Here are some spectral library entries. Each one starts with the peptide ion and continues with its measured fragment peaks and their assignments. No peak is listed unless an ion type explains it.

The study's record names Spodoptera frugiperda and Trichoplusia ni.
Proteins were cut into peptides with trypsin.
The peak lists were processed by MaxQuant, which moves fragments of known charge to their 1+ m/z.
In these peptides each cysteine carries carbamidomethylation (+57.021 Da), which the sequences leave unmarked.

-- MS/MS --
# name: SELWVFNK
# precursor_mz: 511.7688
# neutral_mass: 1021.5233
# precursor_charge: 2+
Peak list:
120.081	999 "imm. F"
129.102	494 "y1-H2O"
130.086	123 "y1-NH3"
147.113	264 "y1"
159.091	277 "imm. W"
189.087	821 "a2"
217.082	860 "b2"
219.149	70 "internal VF-CO"
243.143	48 "y2-H2O"
244.129	113 "y2-NH3"
247.144	61 "internal VF"
258.162	138 "internal WV-CO"
261.156	426 "y2"
262.118	73 "internal FN"
272.176	112 "internal LW-CO"
286.153	98 "internal WV"
300.171	300 "internal LW"
330.166	83 "b3"
391.197	75 "y3-NH3"
399.239	99 "internal LWV"
408.224	517 "y3"
507.293	304 "y4"
693.370	242 "y5"
806.454	118 "y6"
Chance of being right: 0.99